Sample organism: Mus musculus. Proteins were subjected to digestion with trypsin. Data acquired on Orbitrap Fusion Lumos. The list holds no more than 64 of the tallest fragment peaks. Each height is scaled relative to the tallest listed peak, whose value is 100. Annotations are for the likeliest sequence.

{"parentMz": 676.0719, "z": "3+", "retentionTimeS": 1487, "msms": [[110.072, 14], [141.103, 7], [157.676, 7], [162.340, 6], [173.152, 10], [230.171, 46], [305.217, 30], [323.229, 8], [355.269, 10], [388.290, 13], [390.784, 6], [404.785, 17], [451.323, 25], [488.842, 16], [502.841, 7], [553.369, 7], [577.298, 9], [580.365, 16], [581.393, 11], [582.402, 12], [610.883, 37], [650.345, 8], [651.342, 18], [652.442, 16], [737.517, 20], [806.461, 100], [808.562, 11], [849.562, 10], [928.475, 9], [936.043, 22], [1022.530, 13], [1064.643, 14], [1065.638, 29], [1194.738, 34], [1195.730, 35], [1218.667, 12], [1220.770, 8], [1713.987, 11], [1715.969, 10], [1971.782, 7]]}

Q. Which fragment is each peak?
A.
y(1) +K[TMTpro]	451.323
y(2) +E	580.365
y(4) +PE	806.461
y(6) +TD	1022.530
y(8) +PV	1218.667
b(1) +[TMTpro]-K[TMTpro]	737.517
b(2) +A	808.562
b(2)++	404.785
b(4)++ +PV	502.841
b(5)++ +T	553.369
b(6) +D	1220.770
b(6)++	610.883
tag ion	305.217

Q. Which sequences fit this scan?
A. [TMTpro]-K[TMTpro]APVTDPEEK[TMTpro]
ID confidence: 99%
Close rivals: none in contention

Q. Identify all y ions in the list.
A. y1, y2, y4, y6 and y8.

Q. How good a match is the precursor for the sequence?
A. Against the calculated m/z of 676.0715, the error is +0.5 ppm.

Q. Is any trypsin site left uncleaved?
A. Cleavage was missed after K1, for a total of 1.